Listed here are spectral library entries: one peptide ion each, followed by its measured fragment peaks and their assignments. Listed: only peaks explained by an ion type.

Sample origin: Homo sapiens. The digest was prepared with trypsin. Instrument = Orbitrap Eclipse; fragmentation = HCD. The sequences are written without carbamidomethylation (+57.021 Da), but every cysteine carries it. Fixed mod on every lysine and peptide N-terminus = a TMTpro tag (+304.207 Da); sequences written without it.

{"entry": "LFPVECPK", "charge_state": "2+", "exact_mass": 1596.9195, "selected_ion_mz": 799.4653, "mass": [169.133,197.128,305.213,326.170,390.302,418.297,451.318,473.237,486.200,517.286,537.370,548.371,565.365,662.417,690.391,691.375,708.401,733.490,761.485,819.431,837.442,890.526,936.509,1022.561,1033.562,1050.556,1180.630], "ab": [6.1,3.2,31.3,6.4,35.1,100.0,18.7,2.8,5.5,2.7,18.2,88.9,74.5,4.7,3.4,2.9,34.9,6.5,14.4,5.6,26.4,18.4,5.5,6.9,62.1,14.1,24.3], "annotation": ["internal-PV-CO","internal-PV","intact tag","internal-PVE","a1","b1","y1","internal-FPVE","internal-PVEC","y6 2+","a2","y2","b2","b3","y3-H2O","y3-NH3","y3","a4","b4","y4-H2O","y4","b5","y5","a6","y6","b6","y7"]}
Est. probability: 99%

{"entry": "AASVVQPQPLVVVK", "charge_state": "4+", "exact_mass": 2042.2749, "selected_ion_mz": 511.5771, "mass": [183.149,198.124,211.144,226.118,228.134,305.214,310.212,348.257,354.177,376.251,409.281,436.255,447.288,451.320,516.310,534.321,550.388,605.394,615.378,633.389,649.456,732.457,748.524,860.514,958.660,1085.625], "ab": [23.9,8.4,27.1,50.0,10.8,18.8,21.6,5.8,4.1,21.2,8.7,11.0,19.2,100.0,31.0,71.3,60.3,13.8,20.3,79.8,32.6,33.7,11.4,37.1,11.4,4.6], "annotation": ["internal-PL-CO","internal-QP-CO","internal-PL","internal-QP","internal-VQ","intact tag","internal-PLV","a1","internal-QPQ","b1","internal-PLVV","internal-PQPL","b2","y1","b3-H2O","b3","y2","a4","b4-H2O","b4","y3","b5","y4","b6","y6","b8"]}
Est. probability: 99%

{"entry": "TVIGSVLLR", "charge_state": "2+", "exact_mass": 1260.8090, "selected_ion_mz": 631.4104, "mass": [158.091,175.118,271.175,288.202,305.213,384.258,406.260,487.318,500.351,505.328,587.385,618.412,622.404,644.406,675.433,734.469,744.454,757.490,762.464,833.538,843.523,856.557,861.533,974.616], "ab": [17.8,100.0,28.3,11.4,12.6,18.9,28.9,8.2,9.2,38.1,7.9,32.8,24.4,25.7,19.0,11.5,36.5,29.7,53.4,17.3,22.2,40.1,62.2,47.6], "annotation": ["y1-NH3","y1","y2-NH3","y2","intact tag","y3-NH3","b1","b2-H2O","y4","b2","y5","b3","precursor-H2O 2+","y6","b4","a5","b5-H2O","y7","b5","a6","b6-H2O","y8","b6","b7"]}
Est. probability: 99%